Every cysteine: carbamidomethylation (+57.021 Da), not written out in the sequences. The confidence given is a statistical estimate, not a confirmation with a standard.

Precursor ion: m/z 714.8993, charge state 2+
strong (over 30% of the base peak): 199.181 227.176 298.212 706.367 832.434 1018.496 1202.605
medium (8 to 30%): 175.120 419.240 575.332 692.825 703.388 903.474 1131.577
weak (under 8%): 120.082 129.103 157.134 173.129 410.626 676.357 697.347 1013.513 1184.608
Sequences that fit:
1) LIALN[Deamidated]AEGAGVPFR (0.99)
Elemental formula: C65H105N17O19 | Theoretical neutral mass: 1427.7773 Da | Error: +4.7 ppm | Share of listed intensity explained: 82% | Bonds covered: 9 of 13 | Organism: Brucella abortus | Residues the ladder does not order: G8-A9, G10-V11, P12-F13
Marked peaks: 175.120 (y1 +R); 419.240 (y3 +PF); 575.332 (y5 +GV); 703.388 (y7 +GA); 832.434 (y8 +E); 903.474 (y9 +A); 1018.496 (y10 +N[Deamidated]); 1131.577 (y11 +L); 1202.605 (y12 +A); 227.176 (b2 +LI); 298.212 (b3 +A); 1184.608 (y12-H2O); 199.181 (a2); 120.082 (F immonium)

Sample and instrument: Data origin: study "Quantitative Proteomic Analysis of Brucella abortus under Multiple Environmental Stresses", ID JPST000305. Sampled organism(s): Brucella abortus. The sample: strain: 104-M; material: cells. Enzyme: trypsin. Data acquired on Q Exactive.